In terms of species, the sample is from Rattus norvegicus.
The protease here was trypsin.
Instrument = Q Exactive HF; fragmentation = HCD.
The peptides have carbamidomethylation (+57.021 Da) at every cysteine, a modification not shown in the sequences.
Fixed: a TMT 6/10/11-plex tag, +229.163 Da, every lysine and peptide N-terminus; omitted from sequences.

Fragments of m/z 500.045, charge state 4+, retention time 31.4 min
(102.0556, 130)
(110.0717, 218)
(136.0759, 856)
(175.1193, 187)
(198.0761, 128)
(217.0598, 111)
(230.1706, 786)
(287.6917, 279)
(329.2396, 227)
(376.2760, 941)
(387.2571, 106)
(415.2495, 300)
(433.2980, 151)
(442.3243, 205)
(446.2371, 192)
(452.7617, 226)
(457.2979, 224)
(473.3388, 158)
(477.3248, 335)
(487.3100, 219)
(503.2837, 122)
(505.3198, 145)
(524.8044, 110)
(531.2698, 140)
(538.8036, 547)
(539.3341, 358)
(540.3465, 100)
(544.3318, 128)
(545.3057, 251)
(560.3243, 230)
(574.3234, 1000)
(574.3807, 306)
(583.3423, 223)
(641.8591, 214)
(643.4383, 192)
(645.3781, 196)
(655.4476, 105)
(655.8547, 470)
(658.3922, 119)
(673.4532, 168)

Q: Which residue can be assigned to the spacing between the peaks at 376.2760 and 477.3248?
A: The difference is 101.0488, which corresponds to threonine (T), residue mass 101.0477.

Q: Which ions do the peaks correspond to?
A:
b7(2+)	574.3234
y1	376.2760
imm Y	136.0759
tag ion	230.1706
b6(2+)	538.8036
b8(2+)	655.8547
y2	477.3248
y3	574.3807
y3(2+)	287.6917
b4(2+)	452.7617
b5(2+)	503.2837

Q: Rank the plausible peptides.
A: SKDDTAAYLPTK 99%

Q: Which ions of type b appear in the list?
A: b4, b5, b6, b7 and b8.

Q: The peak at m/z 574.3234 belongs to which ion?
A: The signal at m/z 574.3234 corresponds to b7(2+), namely the first 7 residues (SKDDTAA), charge 2+.

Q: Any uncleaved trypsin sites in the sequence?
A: Yes, 1; the enzyme did not cut after K2.

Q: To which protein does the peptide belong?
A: HEAT repeat containing 5B (Heatr5b, A0ABK0LGW6), residues 109 to 120; the same sequence is also encoded elsewhere (other genes: 1).